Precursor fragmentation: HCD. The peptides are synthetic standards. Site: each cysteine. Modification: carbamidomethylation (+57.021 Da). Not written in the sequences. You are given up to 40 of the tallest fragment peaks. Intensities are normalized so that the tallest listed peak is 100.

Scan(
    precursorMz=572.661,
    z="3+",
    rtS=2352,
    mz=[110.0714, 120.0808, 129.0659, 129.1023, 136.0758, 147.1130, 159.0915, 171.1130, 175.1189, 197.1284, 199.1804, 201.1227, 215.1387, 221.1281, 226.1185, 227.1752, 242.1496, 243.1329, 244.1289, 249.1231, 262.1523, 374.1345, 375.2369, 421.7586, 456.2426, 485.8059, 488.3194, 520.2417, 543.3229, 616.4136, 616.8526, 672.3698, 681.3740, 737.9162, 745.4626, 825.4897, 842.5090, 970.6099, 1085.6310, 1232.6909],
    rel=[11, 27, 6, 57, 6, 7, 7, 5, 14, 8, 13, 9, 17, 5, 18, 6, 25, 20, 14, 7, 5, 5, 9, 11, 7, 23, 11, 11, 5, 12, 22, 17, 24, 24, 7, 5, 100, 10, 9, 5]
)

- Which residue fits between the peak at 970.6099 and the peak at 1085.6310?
  The difference is 115.0211, which corresponds to aspartate (D), residue mass 115.0269.

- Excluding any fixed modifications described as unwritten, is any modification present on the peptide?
  No.

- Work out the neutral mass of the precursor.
  M = (m/z − 1.00728) × 3 = 1714.961 Da.

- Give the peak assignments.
  175.1189: y1; 262.1523: y2; 375.2369: y3; 488.3194: y4; 616.4136: y5; 745.4626: y6; 842.5090: y7; 421.7586: y7++; 970.6099: y8; 485.8059: y8++; 1085.6310: y9; 543.3229: y9++; 1232.6909: y10; 616.8526: y10++; 681.3740: y11++; 737.9162: y12++; 129.0659: b2; 242.1496: b3; 825.4897: y7-NH3; 672.3698: y11-H2O++; 199.1804: internal IL-CO; 201.1227: internal LS; 215.1387: internal LE-CO; 227.1752: internal IL; 243.1329: internal LE; 244.1289: internal DK; 520.2417: internal EFDK; 120.0808: Imm-F

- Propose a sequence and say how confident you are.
  GAILEFDKPEKLLSR (99%)

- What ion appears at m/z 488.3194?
  The peak at m/z 488.3194 belongs to y4, i.e. the last 4 residues (LLSR), charge 1+.